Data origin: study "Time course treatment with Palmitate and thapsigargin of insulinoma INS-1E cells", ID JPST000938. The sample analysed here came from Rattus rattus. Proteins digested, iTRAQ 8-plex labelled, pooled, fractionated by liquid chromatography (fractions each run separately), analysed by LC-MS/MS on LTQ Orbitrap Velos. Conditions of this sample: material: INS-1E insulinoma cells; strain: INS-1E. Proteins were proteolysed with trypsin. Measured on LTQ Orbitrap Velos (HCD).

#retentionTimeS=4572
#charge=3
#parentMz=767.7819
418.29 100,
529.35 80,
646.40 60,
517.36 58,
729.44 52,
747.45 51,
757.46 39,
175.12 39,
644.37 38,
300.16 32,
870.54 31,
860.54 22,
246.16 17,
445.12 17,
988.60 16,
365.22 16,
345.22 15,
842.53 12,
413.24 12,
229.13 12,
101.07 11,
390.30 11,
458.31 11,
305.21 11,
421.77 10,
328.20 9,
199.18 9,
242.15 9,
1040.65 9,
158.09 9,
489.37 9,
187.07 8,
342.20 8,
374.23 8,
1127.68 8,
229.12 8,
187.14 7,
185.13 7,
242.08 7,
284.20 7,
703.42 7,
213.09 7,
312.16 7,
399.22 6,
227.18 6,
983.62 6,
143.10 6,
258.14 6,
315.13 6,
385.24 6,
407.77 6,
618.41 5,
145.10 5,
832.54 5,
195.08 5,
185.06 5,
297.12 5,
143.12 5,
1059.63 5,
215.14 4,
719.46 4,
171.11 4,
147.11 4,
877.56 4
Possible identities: {"[iTRAQ8plex]-LVETLQADSGLLLDALVAR": "99%"}
Molecular formula: C95[13C]7H177N26[15N]O32; Monoisotopic mass: 2300.3258 Da; Precursor mass error: -0.8 ppm; Intensity explained: 88%; Observed mass: 2300.324 Da; Order not shown by the fragments: none
Assignments: 101.07 (imm. Q), 143.12 (internal GL-CO), 158.09 (y1-NH3), 171.11 (internal GL), 175.12 (y1), 185.13 (internal AL), 187.07 (internal AD), 187.14 (internal TL-CO), 199.18 (internal LL-CO), 215.14 (internal TL), 227.18 (internal LL), 229.12 (internal VE), 229.13 (y2-NH3), 242.15 (internal LQ), 246.16 (y2), 258.14 (internal SGL), 284.20 (internal GLL), 300.16 (internal LDA), 305.21 (whole tag), 315.13 (internal QAD), 328.20 (y3-NH3), 342.20 (internal LLD), 345.22 (y3), 390.30 (a1), 399.22 (internal DALV), 413.24 (internal LLDA), 418.29 (b1), 458.31 (y4), 489.37 (a2), 517.36 (b2), 529.35 (y5), 618.41 (a3), 644.37 (y6), 646.40 (b3), 719.46 (a4), 729.44 (b4-H2O), 747.45 (b4), 757.46 (y7), 832.54 (a5), 842.53 (b5-H2O), 860.54 (b5), 870.54 (y8), 983.62 (y9), 988.60 (b6), 1040.65 (y10), 1059.63 (b7), 1127.68 (y11)